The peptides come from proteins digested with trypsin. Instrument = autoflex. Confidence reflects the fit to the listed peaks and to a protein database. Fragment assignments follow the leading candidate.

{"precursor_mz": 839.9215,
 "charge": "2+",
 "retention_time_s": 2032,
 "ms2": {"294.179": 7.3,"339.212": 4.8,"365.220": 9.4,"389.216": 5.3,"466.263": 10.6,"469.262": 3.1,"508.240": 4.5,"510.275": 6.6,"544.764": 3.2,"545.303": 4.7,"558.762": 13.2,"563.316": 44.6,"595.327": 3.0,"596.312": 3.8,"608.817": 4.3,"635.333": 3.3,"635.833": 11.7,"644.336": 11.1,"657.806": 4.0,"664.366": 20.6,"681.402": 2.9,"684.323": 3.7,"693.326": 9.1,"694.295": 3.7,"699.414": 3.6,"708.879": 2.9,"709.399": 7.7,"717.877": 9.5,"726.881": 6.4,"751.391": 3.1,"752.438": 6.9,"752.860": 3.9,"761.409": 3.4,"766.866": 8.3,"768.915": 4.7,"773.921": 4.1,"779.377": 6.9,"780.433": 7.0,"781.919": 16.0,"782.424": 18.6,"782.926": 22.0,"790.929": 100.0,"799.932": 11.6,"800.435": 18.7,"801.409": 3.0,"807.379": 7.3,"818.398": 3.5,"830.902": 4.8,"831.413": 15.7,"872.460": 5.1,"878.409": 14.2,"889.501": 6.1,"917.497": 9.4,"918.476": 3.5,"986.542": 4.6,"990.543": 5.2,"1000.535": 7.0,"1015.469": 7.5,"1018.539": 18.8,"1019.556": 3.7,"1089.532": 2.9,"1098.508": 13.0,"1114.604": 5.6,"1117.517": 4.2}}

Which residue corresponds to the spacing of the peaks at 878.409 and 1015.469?
The distance between the peaks is 137.060, which fits the residue mass of histidine (H), 137.059.

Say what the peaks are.
294.179 y2 +FK; 365.220 y3 +A; 466.263 y4 +T; 563.316 y5 +P; 664.366 y6 +T; 872.460 y8 +AH; 694.295 b5; 807.379 b6 +L; 878.409 b7 +A; 1015.469 b8 +H; 508.240 b8²⁺; 558.762 b9²⁺ +T; 657.806 b11²⁺ +PT; 693.326 b12²⁺ +A; 766.866 b13²⁺ +F; 545.303 y5-H2O; 752.860 y13-H2O²⁺; 339.212 b3-H3PO4; 596.312 b5-H3PO4; 709.399 b6-H3PO4; 780.433 b7-H3PO4; 917.497 b8-H3PO4; 1018.539 b9-H3PO4; 1098.508 b9-H2O; 608.817 b11-H3PO4²⁺; 644.336 b12-H3PO4²⁺; 684.323 b12-H2O²⁺; 717.877 b13-H3PO4²⁺; 779.377 a6; 790.929 p-H3PO4²⁺; 830.902 p-H2O²⁺; 831.413 p-NH3²⁺

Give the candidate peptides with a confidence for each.
RLS[+79.9663]EQLAHTPTAFK
ID confidence: very strong
Competing matches: nothing close

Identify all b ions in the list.
b5, b6, b7, b8, b9, b11, b12 and b13.

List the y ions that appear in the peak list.
y2, y3, y4, y5, y6 and y8.

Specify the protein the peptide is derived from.
Phosphatidylinositol 4-kinase beta (PI4KB, Q9UBF8), residues 509 to 522.

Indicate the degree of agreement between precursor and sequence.
Using the theoretical m/z of 839.9193, one obtains an error of +2.7 ppm.